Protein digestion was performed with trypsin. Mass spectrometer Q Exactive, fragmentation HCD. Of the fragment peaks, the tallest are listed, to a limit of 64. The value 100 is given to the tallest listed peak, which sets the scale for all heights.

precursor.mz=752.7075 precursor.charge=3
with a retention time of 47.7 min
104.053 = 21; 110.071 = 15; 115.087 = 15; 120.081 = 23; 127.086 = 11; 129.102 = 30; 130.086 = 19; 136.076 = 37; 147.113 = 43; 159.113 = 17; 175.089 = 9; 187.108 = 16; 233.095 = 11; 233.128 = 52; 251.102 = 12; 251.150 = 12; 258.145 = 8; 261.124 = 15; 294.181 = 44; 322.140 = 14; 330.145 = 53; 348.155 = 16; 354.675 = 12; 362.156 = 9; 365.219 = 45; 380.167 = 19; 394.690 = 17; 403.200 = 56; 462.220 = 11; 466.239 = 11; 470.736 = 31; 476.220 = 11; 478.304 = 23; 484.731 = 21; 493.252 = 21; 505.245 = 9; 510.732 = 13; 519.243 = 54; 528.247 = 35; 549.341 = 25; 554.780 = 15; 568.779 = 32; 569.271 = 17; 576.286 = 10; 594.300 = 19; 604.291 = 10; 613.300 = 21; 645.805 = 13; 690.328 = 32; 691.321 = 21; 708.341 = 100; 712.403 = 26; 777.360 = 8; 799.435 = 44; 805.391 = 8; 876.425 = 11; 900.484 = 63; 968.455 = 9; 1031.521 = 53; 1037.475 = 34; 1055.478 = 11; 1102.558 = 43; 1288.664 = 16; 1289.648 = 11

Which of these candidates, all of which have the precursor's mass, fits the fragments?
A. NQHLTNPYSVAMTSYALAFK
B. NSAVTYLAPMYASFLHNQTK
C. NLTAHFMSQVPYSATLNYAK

The answer is A.

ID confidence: 0.99
Fragment annotation: 104.053 = imm(M) | 110.071 = imm(H) | 120.081 = imm(F) | 129.102 = y1-18 | 130.086 = y1-17 | 136.076 = imm(Y) | 147.113 = y1 | 159.113 = internal SV-28 | 187.108 = internal SV | 233.095 = internal MT | 233.128 = internal PY-28 | 251.102 = internal YS | 251.150 = internal HL | 258.145 = internal SVA | 261.124 = internal PY | 294.181 = y2 | 322.140 = internal SYA | 330.145 = internal PYS-18 | 348.155 = internal PYS | 354.675 = b6^2+ | 362.156 = b3-18 | 365.219 = y3 | 380.167 = b3 | 394.690 = b7-17^2+ | 403.200 = b7^2+ | 466.239 = internal HLTN | 476.220 = b4-17 | 478.304 = y4 | 484.731 = b8^2+ | 493.252 = b4 | 519.243 = b9-18^2+ | 528.247 = b9^2+ | 549.341 = y5 | 568.779 = b10-18^2+ | 569.271 = b10-17^2+ | 576.286 = b5-18 | 594.300 = b5 | 604.291 = b11-18^2+ | 613.300 = b11^2+ | 690.328 = b6-18 | 691.321 = b6-17 | 708.341 = b6 | 712.403 = y6 | 799.435 = y7 | 805.391 = b7 | 900.484 = y8 | 968.455 = b8 | 1031.521 = y9 | 1037.475 = b9-18 | 1055.478 = b9 | 1102.558 = y10 | 1288.664 = y12